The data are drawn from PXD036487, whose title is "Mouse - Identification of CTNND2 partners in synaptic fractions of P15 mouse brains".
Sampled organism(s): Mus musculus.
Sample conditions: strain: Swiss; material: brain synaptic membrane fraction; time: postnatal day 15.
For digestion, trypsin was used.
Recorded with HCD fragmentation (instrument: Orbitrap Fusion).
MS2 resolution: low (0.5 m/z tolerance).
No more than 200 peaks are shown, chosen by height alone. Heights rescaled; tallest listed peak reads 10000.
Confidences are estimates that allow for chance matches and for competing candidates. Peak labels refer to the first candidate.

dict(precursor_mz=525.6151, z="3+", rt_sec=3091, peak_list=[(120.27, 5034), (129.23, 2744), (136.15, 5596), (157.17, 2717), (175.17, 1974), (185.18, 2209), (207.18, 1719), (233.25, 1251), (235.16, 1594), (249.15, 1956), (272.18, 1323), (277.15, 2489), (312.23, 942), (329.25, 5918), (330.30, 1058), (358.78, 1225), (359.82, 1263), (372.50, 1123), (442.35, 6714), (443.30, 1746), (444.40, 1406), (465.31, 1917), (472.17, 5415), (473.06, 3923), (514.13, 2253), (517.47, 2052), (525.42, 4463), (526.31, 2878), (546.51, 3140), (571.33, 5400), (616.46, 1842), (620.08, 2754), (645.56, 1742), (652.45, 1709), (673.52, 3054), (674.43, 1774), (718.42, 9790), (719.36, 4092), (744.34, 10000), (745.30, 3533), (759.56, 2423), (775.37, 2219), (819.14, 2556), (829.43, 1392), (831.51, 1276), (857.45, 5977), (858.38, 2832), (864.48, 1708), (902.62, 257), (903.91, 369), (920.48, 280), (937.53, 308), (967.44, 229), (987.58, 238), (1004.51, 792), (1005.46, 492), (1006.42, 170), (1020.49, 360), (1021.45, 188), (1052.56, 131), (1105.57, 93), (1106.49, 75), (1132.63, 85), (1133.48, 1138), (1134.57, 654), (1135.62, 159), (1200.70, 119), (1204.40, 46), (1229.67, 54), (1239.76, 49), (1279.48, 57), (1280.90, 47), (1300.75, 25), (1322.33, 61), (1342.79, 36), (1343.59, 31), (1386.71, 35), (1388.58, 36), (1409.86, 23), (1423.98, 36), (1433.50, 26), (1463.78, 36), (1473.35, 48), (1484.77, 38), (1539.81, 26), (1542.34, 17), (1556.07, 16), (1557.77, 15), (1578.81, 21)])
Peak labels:
mz,ion
120.27,imm. F
157.17,y1-H2O
175.17,y1
272.18,y2
312.23,y3-NH3
329.25,y3
359.82,y6^2+
442.35,y4
443.30,y4 isotope
571.33,y5
616.46,b6
652.45,b13^2+
718.42,y6
719.36,y6 isotope
744.34,b8 or y14^2+
831.51,y7
857.45,b9
858.38,b9 isotope
902.62,y8
987.58,b10-NH3
1004.51,b10
1005.46,b10 isotope
1133.48,b11
1134.57,b11 isotope
Hits:
1. SIRGSDGAIFELGPR (99%)
Modifications: none
Intensity explained: 49%
Cleavages seen: 9 of 14
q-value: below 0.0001
Protein match: Protoporphyrinogen oxidase (Ppox, P51175)
Position in protein: 45-59
Protein's organism: Mus musculus